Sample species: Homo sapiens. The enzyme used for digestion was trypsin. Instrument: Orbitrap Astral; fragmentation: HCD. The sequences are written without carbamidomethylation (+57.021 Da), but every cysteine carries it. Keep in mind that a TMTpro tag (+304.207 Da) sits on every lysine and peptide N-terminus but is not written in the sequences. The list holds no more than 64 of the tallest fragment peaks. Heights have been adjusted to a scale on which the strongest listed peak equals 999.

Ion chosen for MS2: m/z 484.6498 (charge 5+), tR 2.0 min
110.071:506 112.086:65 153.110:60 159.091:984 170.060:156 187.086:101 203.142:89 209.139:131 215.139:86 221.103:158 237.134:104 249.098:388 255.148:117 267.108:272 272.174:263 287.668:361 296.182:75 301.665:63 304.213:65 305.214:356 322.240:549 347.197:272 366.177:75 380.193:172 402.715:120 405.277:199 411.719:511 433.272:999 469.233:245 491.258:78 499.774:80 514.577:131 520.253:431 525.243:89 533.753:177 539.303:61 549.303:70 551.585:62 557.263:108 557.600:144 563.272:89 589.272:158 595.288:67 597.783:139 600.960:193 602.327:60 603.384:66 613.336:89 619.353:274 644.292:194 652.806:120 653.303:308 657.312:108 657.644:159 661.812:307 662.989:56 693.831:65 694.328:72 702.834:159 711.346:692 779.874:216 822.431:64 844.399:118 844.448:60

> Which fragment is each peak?
110.071: imm H, 112.086: imm R-NH3, 159.091: imm W, 209.139: int(HV-CO), 237.134: int(HV), 249.098: int(EH-H2O), 255.148: y2-NH3, 267.108: int(EH), 272.174: y2, 305.214: cleaved tag, 347.197: y5²⁺, 366.177: int(EHV), 380.193: int(LEH), 402.715: y6-H2O²⁺, 405.277: a1, 411.719: y6²⁺, 433.272: b1, 469.233: y7²⁺, 491.258: b5-NH3²⁺, 499.774: b5²⁺, 520.253: y12³⁺, 525.243: y8-NH3²⁺, 533.753: y8²⁺, 539.303: y4-NH3, 549.303: b6²⁺, 563.272: y13³⁺, 589.272: y9-NH3²⁺, 597.783: y9²⁺, 600.960: y14³⁺, 602.327: b2-NH3, 613.336: b7²⁺, 619.353: b2, 652.806: y10-H2O²⁺, 653.303: y10-NH3²⁺, 661.812: y10²⁺, 662.989: y15³⁺, 702.834: y11-NH3²⁺, 711.346: y11²⁺, 779.874: y12²⁺, 822.431: y6, 844.399: y13²⁺, 844.448: b4-NH3

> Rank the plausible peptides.
- QWLEHVQQEDEHQRPR | almost certain

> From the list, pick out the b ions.
b1, b2, b5, b6 and b7.